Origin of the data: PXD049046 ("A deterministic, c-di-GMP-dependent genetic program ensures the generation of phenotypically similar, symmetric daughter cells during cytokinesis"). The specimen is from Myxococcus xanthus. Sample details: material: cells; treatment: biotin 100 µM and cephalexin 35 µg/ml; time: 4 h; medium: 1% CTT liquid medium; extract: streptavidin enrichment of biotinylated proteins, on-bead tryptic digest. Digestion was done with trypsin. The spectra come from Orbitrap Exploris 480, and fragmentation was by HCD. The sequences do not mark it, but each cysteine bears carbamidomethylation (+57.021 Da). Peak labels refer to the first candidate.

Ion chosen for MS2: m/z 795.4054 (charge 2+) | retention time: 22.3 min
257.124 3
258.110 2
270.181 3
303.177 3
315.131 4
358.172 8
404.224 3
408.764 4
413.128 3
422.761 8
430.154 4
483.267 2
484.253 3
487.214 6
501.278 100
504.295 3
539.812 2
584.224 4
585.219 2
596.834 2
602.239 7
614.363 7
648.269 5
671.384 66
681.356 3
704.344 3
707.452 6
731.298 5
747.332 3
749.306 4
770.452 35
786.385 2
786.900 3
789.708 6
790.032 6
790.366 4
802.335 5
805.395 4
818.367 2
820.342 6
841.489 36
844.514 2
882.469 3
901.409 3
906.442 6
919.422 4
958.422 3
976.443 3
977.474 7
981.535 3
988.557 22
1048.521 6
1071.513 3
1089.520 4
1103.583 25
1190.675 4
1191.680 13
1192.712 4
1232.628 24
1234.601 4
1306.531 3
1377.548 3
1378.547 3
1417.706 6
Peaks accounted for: 501.278 -> y5+, 671.384 -> y7+, 841.489 -> y9+, 770.452 -> y8+, 1103.583 -> y11+, 1232.628 -> y12+, 988.557 -> y10+, 358.172 -> b4+, 614.363 -> y6+, 602.239 -> b6+, 820.342 -> b8+, 1417.706 -> y14+, 487.214 -> b5+, 802.335 -> b8-H2O+, 731.298 -> b7-H2O+, 919.422 -> b9+, 430.154 -> internal GQED, 315.131 -> internal GQE, 1089.520 -> b11+, 749.306 -> b7+, 976.443 -> b10+, 303.177 -> y3+, 257.124 -> internal AGQ, 958.422 -> b10-H2O+, 270.181 -> internal VGI, 901.409 -> b9-H2O+, 484.253 -> y5-NH3+, 1071.513 -> b11-H2O+, 404.224 -> y4+, 258.110 -> internal QE, 483.267 -> y5-H2O+, 585.219 -> b6-NH3+
Suggested sequence: TAGQEDFAVGIPTAGR
Estimated probability: 90%
Mods: none
Theoretical neutral mass: 1588.7845 Da
Share of listed intensity explained: 75%
Bond coverage: 11 of 15
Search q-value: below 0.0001
Observed mass: 1588.796 Da